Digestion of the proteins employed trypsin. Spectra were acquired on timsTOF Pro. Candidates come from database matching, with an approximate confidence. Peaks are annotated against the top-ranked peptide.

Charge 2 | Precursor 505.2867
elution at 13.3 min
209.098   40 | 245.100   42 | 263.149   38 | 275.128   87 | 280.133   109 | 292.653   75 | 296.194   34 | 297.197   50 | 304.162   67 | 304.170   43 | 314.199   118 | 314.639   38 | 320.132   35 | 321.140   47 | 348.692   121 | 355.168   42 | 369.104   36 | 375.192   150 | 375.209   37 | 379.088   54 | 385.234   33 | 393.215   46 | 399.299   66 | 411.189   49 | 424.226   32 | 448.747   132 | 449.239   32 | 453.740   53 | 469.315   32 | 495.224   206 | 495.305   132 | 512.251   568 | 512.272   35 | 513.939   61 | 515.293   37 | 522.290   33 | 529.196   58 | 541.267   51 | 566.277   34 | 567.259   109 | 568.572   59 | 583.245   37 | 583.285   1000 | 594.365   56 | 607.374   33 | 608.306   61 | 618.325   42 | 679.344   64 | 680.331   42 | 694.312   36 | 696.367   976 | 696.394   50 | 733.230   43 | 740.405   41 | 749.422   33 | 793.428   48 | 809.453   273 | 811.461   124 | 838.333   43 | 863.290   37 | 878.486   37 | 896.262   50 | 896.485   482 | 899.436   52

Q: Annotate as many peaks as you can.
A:
* 296.194 = b3-H2O
* 304.162 = y2
* 314.199 = b3
* 348.692 = y6(2+)
* 375.192 = y3
* 448.747 = y8(2+)
* 495.224 = y4-NH3
* 512.251 = y4
* 583.285 = y5
* 679.344 = y6-NH3
* 696.367 = y6
* 809.453 = y7
* 878.486 = y8-H2O
* 896.485 = y8

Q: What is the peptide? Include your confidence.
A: LSLLAHAER (99%)

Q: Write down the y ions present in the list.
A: y2, y3, y4, y5, y6, y7 and y8.

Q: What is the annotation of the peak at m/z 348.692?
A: m/z 348.692 is labelled y6(2+), which refers to the last 6 residues (LAHAER), charge 2+.